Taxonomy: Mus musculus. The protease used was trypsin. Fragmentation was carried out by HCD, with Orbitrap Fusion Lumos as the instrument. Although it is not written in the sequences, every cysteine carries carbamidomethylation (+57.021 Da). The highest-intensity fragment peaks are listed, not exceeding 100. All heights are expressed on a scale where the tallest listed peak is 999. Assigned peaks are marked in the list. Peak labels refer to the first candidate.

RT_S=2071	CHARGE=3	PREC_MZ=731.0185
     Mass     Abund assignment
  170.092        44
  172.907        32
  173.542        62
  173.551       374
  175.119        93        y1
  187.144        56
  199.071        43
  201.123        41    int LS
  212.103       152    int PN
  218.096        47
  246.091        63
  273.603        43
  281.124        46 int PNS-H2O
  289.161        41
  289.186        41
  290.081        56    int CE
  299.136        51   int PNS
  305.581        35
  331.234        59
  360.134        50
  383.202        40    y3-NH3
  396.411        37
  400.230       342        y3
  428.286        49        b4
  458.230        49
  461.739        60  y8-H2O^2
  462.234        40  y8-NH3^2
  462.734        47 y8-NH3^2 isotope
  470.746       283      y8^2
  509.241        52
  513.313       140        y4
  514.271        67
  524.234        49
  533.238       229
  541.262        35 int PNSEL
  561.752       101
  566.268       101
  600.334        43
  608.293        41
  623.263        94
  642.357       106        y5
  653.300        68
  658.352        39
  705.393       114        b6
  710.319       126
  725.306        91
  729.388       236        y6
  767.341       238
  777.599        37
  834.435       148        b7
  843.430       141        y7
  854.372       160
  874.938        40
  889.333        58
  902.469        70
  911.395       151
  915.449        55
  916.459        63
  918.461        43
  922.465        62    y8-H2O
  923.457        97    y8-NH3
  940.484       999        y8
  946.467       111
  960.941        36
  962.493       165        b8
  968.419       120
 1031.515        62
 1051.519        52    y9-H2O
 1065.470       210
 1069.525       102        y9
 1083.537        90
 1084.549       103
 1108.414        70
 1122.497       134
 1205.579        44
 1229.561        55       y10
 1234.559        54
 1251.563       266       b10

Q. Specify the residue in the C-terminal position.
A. R = arginine.

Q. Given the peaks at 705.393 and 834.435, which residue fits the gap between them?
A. Observed 129.042, residue mass 129.043, matched to glutamate (E).

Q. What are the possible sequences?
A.
#1 KLSVNYEQCEPNSELPQR, probability 99%
Likely also present: NMGGPYGGGNYGPGGSGGSGGYGGR [z=3] - 246.091 b2 | 289.161 y3 | 360.134 b4 | 566.268 y6 | 653.300 y7 | 710.319 y8 | 767.341 y9 | 854.372 y10 | 911.395 y11 | 968.419 y12 | 1065.470 y13 | 1122.497 y14